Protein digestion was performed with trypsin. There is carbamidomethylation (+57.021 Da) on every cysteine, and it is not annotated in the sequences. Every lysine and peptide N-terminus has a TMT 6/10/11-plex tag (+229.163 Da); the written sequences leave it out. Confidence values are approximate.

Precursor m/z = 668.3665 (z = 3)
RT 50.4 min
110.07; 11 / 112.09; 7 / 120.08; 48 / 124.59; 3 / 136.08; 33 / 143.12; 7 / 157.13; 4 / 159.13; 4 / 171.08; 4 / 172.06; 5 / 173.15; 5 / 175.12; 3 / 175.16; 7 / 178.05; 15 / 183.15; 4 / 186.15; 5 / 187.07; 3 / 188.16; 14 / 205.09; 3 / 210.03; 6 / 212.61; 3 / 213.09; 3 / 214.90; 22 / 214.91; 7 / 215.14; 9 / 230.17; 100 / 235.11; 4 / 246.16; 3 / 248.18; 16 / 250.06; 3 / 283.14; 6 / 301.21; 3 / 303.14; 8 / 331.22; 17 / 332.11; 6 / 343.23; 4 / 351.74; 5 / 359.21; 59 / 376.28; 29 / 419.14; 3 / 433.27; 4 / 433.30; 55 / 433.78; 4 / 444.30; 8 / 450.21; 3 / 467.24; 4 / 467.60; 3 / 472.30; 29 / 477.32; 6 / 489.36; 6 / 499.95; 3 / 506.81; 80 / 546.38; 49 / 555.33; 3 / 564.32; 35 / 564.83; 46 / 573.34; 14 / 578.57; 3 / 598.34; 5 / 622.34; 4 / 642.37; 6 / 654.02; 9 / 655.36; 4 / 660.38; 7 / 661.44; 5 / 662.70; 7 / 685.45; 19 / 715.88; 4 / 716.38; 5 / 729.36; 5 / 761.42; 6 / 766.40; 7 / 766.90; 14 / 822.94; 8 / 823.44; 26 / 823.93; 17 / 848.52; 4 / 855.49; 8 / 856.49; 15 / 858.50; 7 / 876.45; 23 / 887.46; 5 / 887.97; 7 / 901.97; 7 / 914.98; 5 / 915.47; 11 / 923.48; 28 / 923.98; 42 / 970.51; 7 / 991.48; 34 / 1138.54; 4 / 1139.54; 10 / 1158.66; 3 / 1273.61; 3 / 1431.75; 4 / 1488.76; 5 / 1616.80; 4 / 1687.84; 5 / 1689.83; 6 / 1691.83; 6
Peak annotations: 230.17 [intact tag], 506.81 [y6(2+)], 359.21 [b1], 433.30 [y2], 546.38 [y3], 120.08 [imm F], 564.83 [y7(2+)+i], 564.32 [y7(2+)], 991.48 [b7], 136.08 [imm Y], 376.28 [y1], 472.30 [b2], 876.45 [b6], 685.45 [y4-NH3], 331.22 [a1], 573.34 [b3], 766.90 [y11(2+)+i], 215.14 [internal IT], 444.30 [a2], 822.94 [y12(2+)], 112.09 [imm R-NH3], 766.40 [y11(2+)], 662.70 [p-NH3(3+)], 660.38 [b4], 332.11 [internal TDD], 642.37 [b4-H2O], 761.42 [b5], 716.38 [y10(2+)+i], 729.36 [b10(2+)], 351.74 [y4(2+)], 1138.54 [b8], 467.24 [internal FYR], 343.23 [y4-NH3(2+)], 848.52 [y5-NH3], 715.88 [y10(2+)], 555.33 [b3-H2O], 419.14 [internal STDD]
Best match: EITSTDDFYRLGK (0.99)
Mods: only the fixed ones
Theoretical neutral mass: 2002.0777 Da
Error: -0.0 ppm
Share of listed intensity explained: 63%
Backbone bonds with an ion: 12 of 12
Measured neutral mass: 2002.078 Da
Residues the ladder does not order: none